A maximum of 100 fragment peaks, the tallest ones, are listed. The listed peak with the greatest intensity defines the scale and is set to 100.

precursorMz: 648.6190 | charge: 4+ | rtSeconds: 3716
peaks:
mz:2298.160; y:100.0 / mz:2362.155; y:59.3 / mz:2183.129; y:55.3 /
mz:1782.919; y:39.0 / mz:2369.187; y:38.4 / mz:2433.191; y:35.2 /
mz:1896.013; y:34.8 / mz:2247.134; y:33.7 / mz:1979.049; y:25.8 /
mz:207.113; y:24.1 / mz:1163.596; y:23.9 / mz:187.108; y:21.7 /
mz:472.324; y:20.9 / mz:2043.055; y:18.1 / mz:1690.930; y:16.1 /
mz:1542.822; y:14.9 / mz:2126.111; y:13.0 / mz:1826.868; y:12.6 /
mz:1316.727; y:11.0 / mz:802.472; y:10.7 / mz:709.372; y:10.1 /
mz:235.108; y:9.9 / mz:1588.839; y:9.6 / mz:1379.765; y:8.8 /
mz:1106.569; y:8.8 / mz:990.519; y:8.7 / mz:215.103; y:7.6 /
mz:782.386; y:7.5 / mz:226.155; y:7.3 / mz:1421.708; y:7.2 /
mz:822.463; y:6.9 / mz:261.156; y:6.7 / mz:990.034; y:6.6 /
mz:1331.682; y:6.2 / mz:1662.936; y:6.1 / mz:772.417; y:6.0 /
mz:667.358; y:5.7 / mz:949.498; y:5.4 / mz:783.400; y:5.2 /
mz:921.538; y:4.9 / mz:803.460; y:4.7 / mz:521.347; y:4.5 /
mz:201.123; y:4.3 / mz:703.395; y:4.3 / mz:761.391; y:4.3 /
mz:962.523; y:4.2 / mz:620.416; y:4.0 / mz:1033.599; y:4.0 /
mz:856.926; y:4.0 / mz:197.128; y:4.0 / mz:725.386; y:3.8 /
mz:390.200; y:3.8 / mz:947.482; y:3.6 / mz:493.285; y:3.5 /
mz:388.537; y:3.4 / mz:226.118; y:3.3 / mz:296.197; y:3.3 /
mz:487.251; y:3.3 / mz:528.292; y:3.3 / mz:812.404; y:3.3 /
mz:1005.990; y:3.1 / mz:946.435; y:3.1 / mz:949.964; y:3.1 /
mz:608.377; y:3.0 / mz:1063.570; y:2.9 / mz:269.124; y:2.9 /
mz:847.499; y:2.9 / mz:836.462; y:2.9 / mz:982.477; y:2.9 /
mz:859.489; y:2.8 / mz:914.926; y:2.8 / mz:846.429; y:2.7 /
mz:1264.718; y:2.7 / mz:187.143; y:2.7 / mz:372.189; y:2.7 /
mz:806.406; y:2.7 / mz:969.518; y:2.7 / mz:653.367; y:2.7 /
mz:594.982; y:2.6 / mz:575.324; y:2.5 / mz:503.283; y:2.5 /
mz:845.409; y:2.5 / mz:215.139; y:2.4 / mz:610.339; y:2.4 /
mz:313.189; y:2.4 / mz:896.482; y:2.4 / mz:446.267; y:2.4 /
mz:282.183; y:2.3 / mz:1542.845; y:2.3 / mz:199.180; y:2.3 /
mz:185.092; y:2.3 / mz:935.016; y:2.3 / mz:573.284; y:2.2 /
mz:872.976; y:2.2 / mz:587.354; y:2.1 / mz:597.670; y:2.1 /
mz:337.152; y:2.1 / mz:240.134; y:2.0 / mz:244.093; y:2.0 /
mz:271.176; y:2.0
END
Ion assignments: 261.156 = y2, 390.200 = y3, 503.283 = y4, 703.395 = y6, 802.472 = y7, 1379.765 = y12, 1542.822 = y13, 935.016 = y16++, 215.103 = b2, 822.463 = b8, 921.538 = b9, 1690.930 = b15, 372.189 = y3-H2O, 653.367 = y11-NH3++, 187.108 = a2, 1662.936 = a15
Peptide candidates:
1. DVSPKPVVVKYGLNH[Carbamidomethyl]VVSLIENK [0.35]
Neutral mass: 2590.447 Da

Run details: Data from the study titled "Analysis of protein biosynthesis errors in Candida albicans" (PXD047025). The sample originates from Candida albicans. The study develops mass spectrometry and bioinformatics pipelines to detect low-level amino acid misincorporation across the Candida albicans proteome. It compares a wild-type strain with an engineered strain that misincorporates leucine at high levels at CUG codons. Each lysate was split into 8 gel fractions, and the fractions were reinjected using exclusion lists. Sample details: strain: T0; genotype: wild type; material: cells; medium: YPD; time: exponential phase (OD 1.0-1.5). The peptides result from digestion with trypsin. Data acquired on Q Exactive.